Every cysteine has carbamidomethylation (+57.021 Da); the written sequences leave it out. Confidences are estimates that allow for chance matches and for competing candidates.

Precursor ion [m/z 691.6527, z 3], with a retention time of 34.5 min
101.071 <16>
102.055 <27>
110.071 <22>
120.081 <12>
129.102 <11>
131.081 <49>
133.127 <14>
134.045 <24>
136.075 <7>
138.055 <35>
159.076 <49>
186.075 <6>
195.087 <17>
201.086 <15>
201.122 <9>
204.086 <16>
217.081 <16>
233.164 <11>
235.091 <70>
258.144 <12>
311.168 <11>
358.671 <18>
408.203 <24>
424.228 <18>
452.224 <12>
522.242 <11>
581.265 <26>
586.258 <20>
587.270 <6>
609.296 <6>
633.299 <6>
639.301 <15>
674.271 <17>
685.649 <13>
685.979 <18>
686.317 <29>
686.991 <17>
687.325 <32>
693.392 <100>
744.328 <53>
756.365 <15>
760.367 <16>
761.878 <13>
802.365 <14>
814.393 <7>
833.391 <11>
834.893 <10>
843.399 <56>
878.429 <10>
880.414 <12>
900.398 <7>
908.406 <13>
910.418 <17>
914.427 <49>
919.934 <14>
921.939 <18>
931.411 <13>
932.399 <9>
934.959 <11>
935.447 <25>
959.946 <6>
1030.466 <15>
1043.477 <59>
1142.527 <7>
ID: SAVGHEYVAEVEKHSSQTD (confident)
Modified residues: none | Molecular formula: C87H133N25O34 | Theoretical neutral mass: 2071.9447 Da | Share of listed intensity explained: 58% | Protein's organism: Homo sapiens | Order taken from the database: S1-A2, G4-H5, H14-Q17
Interpreted peaks: 235.091 = y2, 1043.477 = b10, 843.399 = b8, 744.328 = b7, 914.427 = b9, 131.081 = a2, 159.076 = b2, 686.317 = prec-NH3 3+ 13C, 102.055 = immonium E, 581.265 = b6, 134.045 = y1, 110.071 = immonium H, 424.228 = a5, 685.979 = prec-NH3 3+, 674.271 = y6, 195.087 = int. GH, 217.081 = y2-H2O, 760.367 = b14-NH3 2+, 101.071 = immonium Q, 1030.466 = y9, 201.086 = int. AE, 919.934 = b17 2+, 802.365 = y7, 931.411 = y8, 685.649 = prec-H2O 3+, 908.406 = y16 2+, 452.224 = b5, 258.144 = b3, 522.242 = b10 2+, 136.075 = immonium Y

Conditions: Species sampled: Homo sapiens. Recorded for this sample: extract: whole proteome; method: triplex SILAC (light/medium/heavy), basic reversed-phase fractionation, Q Exactive; silac mix: light lenalidomide 1 uM, medium lenalidomide 10 uM, heavy DMSO; fraction: 14. Fragmentation technique: HCD.